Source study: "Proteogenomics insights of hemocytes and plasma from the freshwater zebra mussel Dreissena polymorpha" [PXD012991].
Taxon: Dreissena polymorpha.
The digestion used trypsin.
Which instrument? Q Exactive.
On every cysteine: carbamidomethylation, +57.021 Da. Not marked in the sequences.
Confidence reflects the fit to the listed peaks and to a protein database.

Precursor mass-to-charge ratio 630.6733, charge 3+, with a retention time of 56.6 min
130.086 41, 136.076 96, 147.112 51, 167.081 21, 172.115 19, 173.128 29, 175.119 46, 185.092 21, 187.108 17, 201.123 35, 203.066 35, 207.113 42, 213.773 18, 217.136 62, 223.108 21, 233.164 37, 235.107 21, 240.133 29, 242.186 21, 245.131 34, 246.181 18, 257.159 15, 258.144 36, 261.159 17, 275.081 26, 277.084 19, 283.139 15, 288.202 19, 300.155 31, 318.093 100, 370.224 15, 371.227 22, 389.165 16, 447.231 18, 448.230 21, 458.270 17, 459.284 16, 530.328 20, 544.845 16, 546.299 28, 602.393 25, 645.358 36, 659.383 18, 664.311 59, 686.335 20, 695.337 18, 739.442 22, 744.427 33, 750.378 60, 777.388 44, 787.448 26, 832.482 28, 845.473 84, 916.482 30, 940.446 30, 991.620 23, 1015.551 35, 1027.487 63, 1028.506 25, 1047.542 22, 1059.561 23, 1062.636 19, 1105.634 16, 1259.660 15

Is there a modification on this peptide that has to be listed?
Yes, report oxidation on M4.

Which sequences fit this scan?
LKEM(ox)IYEEVHTLIQK
Confidence in the match: 0.99

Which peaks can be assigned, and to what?
y1-NH3: 130.086
imm(Y): 136.076
y1: 147.112
b2: 242.186
y2-H2O: 257.159
y2-NH3: 258.144
y6²⁺: 370.224
b3: 371.227
b11-H2O²⁺: 686.335
b11²⁺: 695.337
y6: 739.442
b6-NH3: 777.388
y10: 1259.660
Looks chimeric with: SDDVTVDAGLAAK/2 at m/z 631.32, with b2 203.066, b3 318.093, y6 530.328, y7 645.358, y8 744.427, y9 845.473, y11 1059.561